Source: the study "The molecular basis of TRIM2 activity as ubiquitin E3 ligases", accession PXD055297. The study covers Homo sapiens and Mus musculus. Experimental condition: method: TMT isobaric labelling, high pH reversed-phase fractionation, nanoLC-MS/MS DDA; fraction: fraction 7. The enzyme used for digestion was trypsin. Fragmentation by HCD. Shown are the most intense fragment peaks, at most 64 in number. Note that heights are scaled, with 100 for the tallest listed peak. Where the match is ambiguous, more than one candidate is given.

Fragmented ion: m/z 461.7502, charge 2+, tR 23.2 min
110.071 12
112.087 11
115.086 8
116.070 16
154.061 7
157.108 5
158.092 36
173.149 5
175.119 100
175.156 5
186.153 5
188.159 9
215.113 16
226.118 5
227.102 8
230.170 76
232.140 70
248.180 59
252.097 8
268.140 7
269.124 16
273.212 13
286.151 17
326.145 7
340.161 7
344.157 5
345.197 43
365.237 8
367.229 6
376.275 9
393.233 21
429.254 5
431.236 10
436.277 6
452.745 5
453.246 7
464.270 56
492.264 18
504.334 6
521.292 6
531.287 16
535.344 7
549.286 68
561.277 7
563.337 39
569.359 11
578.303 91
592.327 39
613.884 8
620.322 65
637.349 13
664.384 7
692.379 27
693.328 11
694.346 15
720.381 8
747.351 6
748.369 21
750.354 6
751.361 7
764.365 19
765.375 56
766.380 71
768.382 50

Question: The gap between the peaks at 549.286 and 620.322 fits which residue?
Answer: Gap of 71.036 observed, consistent with residue mass 71.037 for alanine (A).

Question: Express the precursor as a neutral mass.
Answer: Mass (neutral) 921.486 Da, computed as (m/z − 1.00728) × 2.

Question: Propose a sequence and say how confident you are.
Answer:
  (tmt)-DGFAAGR (0.95)

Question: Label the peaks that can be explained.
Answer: y1 = 175.119, y6 = 578.303, cleaved tag = 230.170, y2 = 232.140, b3 = 549.286, b4 = 620.322, b1 = 345.197, a4 = 592.327, y1-17 = 158.092, y3-17 = 286.151, y2-17 = 215.113, R-17 immonium = 112.087, y6-17 = 561.277, precursor-18(2+) = 452.745, y1-18 = 157.108